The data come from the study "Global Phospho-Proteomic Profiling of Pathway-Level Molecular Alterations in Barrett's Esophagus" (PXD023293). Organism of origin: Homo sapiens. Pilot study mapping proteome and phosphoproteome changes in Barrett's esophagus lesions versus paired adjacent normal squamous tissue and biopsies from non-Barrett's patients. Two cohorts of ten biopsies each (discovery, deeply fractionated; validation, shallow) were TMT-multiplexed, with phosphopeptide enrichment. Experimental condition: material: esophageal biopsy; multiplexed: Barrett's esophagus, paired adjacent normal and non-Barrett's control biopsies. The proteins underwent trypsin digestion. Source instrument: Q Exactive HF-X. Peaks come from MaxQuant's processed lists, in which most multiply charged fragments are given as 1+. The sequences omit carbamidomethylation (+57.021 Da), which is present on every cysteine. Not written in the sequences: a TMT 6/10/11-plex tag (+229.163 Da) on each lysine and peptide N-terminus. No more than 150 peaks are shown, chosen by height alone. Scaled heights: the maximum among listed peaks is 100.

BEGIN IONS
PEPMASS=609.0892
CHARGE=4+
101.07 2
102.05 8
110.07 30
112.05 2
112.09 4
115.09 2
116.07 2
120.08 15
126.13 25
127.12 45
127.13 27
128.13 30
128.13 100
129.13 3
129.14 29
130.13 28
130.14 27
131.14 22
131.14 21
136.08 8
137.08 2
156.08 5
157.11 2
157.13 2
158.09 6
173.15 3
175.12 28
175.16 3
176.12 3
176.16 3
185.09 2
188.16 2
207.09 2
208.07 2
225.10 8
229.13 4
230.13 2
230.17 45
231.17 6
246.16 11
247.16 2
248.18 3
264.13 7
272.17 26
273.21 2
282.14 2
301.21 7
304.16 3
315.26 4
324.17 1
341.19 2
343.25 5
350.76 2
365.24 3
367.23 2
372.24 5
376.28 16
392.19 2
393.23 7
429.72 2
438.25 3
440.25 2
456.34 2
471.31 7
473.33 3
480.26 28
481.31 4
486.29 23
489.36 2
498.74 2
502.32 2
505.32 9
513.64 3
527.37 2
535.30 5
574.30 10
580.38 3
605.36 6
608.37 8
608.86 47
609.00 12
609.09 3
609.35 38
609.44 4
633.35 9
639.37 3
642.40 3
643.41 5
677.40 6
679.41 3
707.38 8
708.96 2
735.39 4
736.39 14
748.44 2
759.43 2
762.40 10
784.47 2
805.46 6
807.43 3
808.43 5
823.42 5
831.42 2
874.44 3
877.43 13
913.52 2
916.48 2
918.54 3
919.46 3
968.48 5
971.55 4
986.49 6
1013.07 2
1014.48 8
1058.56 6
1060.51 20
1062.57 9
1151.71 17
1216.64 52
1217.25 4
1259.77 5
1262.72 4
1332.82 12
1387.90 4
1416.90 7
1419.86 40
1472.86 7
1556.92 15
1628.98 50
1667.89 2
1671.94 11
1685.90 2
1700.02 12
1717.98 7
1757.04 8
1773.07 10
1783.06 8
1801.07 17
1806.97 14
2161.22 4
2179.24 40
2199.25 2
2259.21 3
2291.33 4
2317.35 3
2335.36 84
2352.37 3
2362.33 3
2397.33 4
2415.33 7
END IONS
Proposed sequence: AANFEN[+0.9840]HSGKLGATAEK (prob. 0.99)
Modifications: deamidation on N6
Elemental formula: C98[13C]12H176N25[15N]3O33
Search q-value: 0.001
Protein match: Vinculin (VCL, P18206)
Observed mass: 2432.328 Da
Residues whose order the peaks leave open: G9-K10, T14-A15
Interpreted peaks:
mz,ion
376.28,y1 +K
505.32,y2 +E
677.40,y4 +TA
748.44,y5 +A
805.46,y6 +G
918.54,y7 +L
1332.82,y9 +GK
1419.86,y10 +S
1556.92,y11 +H
1671.94,y12 +N[+0.9840]
301.21,b1 +A
372.24,b2 +A
486.29,b3 +N
633.35,b4 +F
762.40,b5 +E
877.43,b6 +N[+0.9840]
1014.48,b7 +H
1685.90,b12
1058.56,y16-NH3 2+
498.74,b7-H2O 2+
1667.89,b12-H2O
273.21,a1
605.36,a4
986.49,a7
609.09,parent 4+
502.32,int SGK
639.37,int HSGK
102.05,immonium E
110.07,immonium H
120.08,immonium F
230.17,intact tag
126.13,reporter
127.12,reporter
127.13,reporter
128.13,reporter
128.13,reporter
129.13,reporter
129.14,reporter
130.13,reporter
130.14,reporter
131.14,reporter
131.14,reporter
231.17,intact tag isotope